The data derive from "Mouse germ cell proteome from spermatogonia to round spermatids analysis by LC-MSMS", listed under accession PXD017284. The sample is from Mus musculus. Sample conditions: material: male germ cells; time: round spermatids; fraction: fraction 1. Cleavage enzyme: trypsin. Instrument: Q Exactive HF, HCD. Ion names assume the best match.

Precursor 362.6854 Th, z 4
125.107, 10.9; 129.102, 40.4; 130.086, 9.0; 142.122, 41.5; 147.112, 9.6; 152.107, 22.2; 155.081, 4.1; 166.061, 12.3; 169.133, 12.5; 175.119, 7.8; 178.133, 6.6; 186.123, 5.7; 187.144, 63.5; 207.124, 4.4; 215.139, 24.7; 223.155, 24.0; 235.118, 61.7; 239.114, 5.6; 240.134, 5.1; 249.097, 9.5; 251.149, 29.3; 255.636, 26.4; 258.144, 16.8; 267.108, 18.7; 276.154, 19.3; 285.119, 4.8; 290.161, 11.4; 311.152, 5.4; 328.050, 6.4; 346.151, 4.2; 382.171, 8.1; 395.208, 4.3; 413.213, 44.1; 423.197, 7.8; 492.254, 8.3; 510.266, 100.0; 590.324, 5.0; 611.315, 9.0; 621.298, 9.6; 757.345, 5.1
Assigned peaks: 147.11 is y_1 +K; 276.15 is y_2 +E; 413.21 is y_3 +H; 757.35 is y_6 +SEQ; 251.15 is b_2 +HL; 129.10 is y_1-H2O; 130.09 is y_1-NH3; 258.14 is y_2-H2O; 290.16 is b_3-H2O; 223.16 is a_2
Best hit: HLGKPGTSEQHEK (confidence 90%)
Mods: none; Molecular formula: C61H98N20O21; Theoretical neutral mass: 1446.7215 Da; Bonds covered: 5 of 12; Protein match: Predicted gene, 57848 (Tsc22d4, Q3U1U6); Protein positions: 324-336; Protein's organism: Mus musculus; Precursor neutral mass: 1446.712 Da; Stretches of unproven order: H1-L2, G3-T7, S8-Q10